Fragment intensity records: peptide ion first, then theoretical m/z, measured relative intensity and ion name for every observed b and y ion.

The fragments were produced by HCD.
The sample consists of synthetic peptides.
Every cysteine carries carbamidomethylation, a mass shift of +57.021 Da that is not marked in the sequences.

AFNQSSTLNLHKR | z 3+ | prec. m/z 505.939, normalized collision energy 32
peak(175.119, 6401) y1+
peak(219.113, 4800) b2+
peak(303.214, 3201) y2+
peak(333.156, 900) b3+
peak(334.204, 900) y5++
peak(390.746, 1500) y6++
peak(440.273, 3701) y3+
peak(441.269, 3201) y7++
peak(484.785, 4299) y8++
peak(528.301, 10000) y9++
peak(553.357, 2500) y4+
peak(592.331, 3201) y10++
peak(649.352, 9302) y11++
peak(667.400, 6099) y5+
peak(722.886, 1000) y12++
peak(780.484, 3201) y6+
peak(881.532, 2900) y7+
peak(968.564, 3701) y8+
peak(1055.596, 5898) y9+

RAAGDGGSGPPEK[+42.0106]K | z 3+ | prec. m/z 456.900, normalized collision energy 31
peak(147.113, 900) y1+
peak(228.146, 200) b2+
peak(236.119, 300) b5++
peak(264.630, 800) b6++
peak(272.160, 500) y4++
peak(293.141, 300) b7++
peak(299.183, 500) b3+
peak(317.218, 2800) y2+
peak(320.687, 6001) y5++
peak(336.657, 300) b8++
peak(349.198, 500) y6++
peak(356.204, 700) b4+
peak(446.261, 600) y3+
peak(471.231, 3701) b5+
peak(528.253, 2100) b6+
peak(543.314, 10000) y4+
peak(585.274, 3899) b7+
peak(640.366, 6299) y5+
peak(672.306, 1200) b8+
peak(697.388, 1899) y6+
peak(729.327, 3999) b9+
peak(784.420, 500) y7+
peak(1052.476, 200) b12+
peak(1070.511, 100) y11+

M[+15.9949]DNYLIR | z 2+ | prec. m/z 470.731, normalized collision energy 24
peak(175.119, 10000) y1+
peak(263.070, 5098) b2+
peak(288.203, 8501) y2+
peak(339.700, 200) y5++
peak(377.113, 2400) b3+
peak(401.287, 7700) y3+
peak(540.176, 2200) b4+
peak(564.350, 7798) y4+
peak(653.260, 1200) b5+
peak(678.393, 9502) y5+
peak(766.344, 500) b6+
peak(793.420, 6001) y6+